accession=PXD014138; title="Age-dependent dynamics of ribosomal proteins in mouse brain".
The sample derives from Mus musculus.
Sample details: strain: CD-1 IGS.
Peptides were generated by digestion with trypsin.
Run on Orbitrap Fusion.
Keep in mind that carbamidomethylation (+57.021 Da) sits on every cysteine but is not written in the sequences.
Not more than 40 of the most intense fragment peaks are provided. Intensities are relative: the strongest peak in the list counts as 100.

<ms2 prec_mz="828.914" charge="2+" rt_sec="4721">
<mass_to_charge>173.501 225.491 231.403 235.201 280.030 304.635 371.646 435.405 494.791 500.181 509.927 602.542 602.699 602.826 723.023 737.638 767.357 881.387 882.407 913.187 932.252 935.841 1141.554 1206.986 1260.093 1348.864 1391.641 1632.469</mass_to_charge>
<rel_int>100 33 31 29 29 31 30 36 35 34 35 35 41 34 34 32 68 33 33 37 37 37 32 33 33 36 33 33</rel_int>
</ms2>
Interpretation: SAPLFFLNPTSCFR
Est. probability: 60%
Other candidates: -
Neutral mass: 1655.813 Da
Assignments:
y6: 767.357
y7: 881.387
y9: 1141.554